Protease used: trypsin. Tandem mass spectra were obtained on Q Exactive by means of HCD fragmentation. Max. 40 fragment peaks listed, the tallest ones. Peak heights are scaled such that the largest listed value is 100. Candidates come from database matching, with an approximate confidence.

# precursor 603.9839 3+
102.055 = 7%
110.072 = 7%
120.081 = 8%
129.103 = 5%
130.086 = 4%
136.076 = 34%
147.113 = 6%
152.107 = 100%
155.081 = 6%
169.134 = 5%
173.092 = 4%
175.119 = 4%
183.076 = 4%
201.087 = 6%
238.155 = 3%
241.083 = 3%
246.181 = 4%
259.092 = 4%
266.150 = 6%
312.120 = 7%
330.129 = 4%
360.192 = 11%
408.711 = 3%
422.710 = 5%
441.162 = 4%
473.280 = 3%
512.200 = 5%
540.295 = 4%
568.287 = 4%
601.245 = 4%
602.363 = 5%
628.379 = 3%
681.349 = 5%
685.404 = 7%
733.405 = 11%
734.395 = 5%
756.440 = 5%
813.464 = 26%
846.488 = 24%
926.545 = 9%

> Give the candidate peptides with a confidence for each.
EAEEAASK[Crotonyl]IGAGPWVVK
Posterior probability: 99%

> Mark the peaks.
y8 813.464; y9 926.545; y6 685.404; b3-H2O 312.120; a1 102.055; y1 147.113; b2 201.087; y1-H2O 129.103; b5-H2O 512.200; y7 756.440; b2-H2O 183.076; b4-H2O 441.162; y1-NH3 130.086; a2 173.092; b6 601.245; b3 330.129; y2 246.181; y5 628.379

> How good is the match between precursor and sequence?
Theory gives m/z 603.9842; the error is then -0.5 ppm.

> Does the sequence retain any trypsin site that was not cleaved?
Zero missed sites.

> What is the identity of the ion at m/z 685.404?
m/z 685.404 is identified as y6, representing the last 6 residues (GPWVVK), charge 1+.